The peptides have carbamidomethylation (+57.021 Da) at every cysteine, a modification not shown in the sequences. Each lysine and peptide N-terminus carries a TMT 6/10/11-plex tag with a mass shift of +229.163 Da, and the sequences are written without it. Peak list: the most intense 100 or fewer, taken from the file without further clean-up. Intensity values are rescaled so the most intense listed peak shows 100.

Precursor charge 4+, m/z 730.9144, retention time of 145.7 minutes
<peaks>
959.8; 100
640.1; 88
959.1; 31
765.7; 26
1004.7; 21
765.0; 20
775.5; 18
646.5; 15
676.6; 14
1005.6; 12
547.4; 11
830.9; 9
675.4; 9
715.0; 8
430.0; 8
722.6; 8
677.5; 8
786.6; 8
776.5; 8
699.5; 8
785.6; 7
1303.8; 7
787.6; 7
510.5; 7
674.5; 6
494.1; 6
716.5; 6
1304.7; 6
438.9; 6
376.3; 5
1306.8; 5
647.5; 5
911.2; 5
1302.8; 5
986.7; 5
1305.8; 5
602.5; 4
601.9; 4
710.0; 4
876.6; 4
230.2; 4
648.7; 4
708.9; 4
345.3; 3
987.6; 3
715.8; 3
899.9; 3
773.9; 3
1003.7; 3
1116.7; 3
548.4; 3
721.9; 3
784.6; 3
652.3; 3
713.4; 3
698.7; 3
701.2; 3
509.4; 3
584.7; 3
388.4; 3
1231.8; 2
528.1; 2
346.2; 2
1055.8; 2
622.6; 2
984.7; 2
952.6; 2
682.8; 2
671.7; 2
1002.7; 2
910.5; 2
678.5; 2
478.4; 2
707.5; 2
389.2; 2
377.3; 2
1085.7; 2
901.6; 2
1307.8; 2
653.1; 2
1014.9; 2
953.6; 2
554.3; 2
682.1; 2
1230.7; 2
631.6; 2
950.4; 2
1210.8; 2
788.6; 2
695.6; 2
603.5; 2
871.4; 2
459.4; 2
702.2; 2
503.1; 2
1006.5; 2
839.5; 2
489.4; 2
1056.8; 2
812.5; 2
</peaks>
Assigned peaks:
376.3: y1
547.4: b3
548.4: b3 13C
602.5: y3
603.5: y3 13C
640.1: y14^3
646.5: b4
647.5: b4 13C
676.6: y15-H2O^3
765.0: y11^2
775.5: b5
776.5: b5 13C
830.9: y12^2
876.6: b6
959.1: y14^2
986.7: b7-H2O
1004.7: b7
1005.6: b7 13C
Proposed peptides: {"AFVVETQPCMPQTPHRPLILK": "firm, 99%"}
Formula: C127[13C]8H220N32[15N]2O33S2; Calculated monoisotopic mass: 2919.6233 Da; Matched intensity: 41%; Bond coverage: 9 of 20; Protein: Signal transducer and activator of transcription 2 (STAT2, P52630); Position in protein: 315-335; Taxon: Homo sapiens; Stretches of unproven order: A1-V3, P8-C9, P11-L18

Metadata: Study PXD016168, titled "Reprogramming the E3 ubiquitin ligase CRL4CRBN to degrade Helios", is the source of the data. Biological source: Homo sapiens. Sample details: run type: fraction series; strain: Jurkat; material: cells; health: T-cell acute lymphoblastic leukemia cell line; time: 4 hours; tmt channels: vehicle (DMSO) x3, ALV1 1 µM, ALV2 1 µM; fraction: 19. The digest was prepared with trypsin. Mass spectrometer: Orbitrap Fusion Lumos. Fragmentation method: CID. Low-resolution MS/MS; allow 0.5 m/z on fragment masses.